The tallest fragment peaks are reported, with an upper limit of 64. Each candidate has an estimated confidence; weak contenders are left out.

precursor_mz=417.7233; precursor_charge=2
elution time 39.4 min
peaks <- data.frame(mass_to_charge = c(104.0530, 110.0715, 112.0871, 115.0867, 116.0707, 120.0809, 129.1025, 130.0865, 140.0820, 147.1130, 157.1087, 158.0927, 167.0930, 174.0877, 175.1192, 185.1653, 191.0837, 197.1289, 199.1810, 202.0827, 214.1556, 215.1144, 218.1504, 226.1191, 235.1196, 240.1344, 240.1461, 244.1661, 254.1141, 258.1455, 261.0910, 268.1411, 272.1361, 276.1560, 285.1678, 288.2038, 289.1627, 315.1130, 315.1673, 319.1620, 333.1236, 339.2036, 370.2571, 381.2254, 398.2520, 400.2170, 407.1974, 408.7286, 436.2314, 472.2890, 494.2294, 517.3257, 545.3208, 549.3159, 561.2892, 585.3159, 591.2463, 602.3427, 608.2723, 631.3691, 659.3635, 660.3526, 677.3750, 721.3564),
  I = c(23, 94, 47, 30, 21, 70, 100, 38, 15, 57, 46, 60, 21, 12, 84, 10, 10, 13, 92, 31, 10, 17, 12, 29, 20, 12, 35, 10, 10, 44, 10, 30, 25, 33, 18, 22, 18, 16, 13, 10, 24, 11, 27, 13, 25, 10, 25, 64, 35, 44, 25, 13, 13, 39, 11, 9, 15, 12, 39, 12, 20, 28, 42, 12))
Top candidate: LINSMEK (secure, 99%)
Mods: none
Formula: C35H63N9O12S
Share of listed intensity explained: 30%
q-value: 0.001
Source protein: Heat-inducible transcription repressor HrcA (hrcA, Q8RH08)
Neutral mass: 833.432 Da
Residues whose order the peaks leave open: none
Fragment ions:
129.1025: y1-H2O
199.1810: a2
147.1130: y1
258.1455: y2-H2O
608.2723: y5
130.0865: y1-NH3
276.1560: y2
494.2294: y4
407.1974: y3
333.1236: internal NSM
104.0530: immonium M
315.1130: internal NSM-H2O
591.2463: y5-NH3
315.1673: internal INS
721.3564: y6
Probably co-isolated: RQIFGGR, 2+, precursor 417.24. Ions: y1 175.1192, b2 285.1678, y3 289.1627, b3 398.2520, y4 436.2314, b4 545.3208, y5 549.3159, b5 602.3427, b6 659.3635, y6 677.3750

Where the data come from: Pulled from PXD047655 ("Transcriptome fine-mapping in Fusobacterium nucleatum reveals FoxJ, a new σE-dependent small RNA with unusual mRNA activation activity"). Sample species: Fusobacterium nucleatum subsp. nucleatum ATCC 23726. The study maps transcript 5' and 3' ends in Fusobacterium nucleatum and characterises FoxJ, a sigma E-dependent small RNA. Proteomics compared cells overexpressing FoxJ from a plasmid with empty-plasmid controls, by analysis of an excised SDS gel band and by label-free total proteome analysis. The sample: strain: ATCC 23726; material: cells; genome: NZ_CP028109.1. The proteins were cleaved with trypsin. Measured on Orbitrap Fusion (HCD).